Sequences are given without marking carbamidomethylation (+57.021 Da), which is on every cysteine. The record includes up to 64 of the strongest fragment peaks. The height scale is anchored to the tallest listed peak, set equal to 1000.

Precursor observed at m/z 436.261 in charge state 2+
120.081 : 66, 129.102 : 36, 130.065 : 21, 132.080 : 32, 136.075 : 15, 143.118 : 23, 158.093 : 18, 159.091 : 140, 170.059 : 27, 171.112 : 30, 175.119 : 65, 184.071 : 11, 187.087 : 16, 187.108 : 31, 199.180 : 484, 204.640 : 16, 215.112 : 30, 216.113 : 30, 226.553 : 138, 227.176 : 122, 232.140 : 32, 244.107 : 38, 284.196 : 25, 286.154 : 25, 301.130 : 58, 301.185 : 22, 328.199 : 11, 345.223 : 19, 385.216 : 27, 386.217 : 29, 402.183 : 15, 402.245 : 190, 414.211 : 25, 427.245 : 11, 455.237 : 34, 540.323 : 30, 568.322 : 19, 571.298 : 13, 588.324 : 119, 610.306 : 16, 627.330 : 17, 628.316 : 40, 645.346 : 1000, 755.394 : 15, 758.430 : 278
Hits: {"ILGWGIGR": "99%"}
Elemental formula: C41H66N12O9; Share of listed intensity explained: 82%; Bond coverage: 7 of 7; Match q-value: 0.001; Protein match: ABC-type dipeptide transport system, periplasmic component (Ferpe_1462, H9UDD8); Position in protein: 494-501; Species: Fervidobacterium pennivorans; Measured neutral mass: 870.507 Da; Cleavage: one end was not made by the enzyme; Order not shown by the fragments: none
Annotation: 645.346 y6 | 199.180 a2 | 758.430 y7 | 402.245 y4 | 159.091 imm W | 227.176 b2 | 588.324 y5 | 175.119 y1 | 301.130 int. GWG | 628.316 y6-NH3 | 244.107 int. GW | 232.140 y2 | 216.113 int. GW-CO | 215.112 y2-NH3 | 171.112 int. LG | 385.216 y4-NH3 | 284.196 b3 | 414.211 int. LGWG | 286.154 y5-NH3^2 | 143.118 int. LG-CO | 345.223 y3 | 158.093 y1-NH3 | 571.298 y5-NH3 | 328.199 y3-NH3

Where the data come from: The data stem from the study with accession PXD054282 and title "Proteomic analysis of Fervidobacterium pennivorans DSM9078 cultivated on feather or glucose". The sample was taken from Fervidobacterium pennivorans DSM 9078. Recorded for this sample: strain: DSM 9078; genome: CP003260. Digest: trypsin. The experiment used Orbitrap Exploris 480 as its mass spectrometer.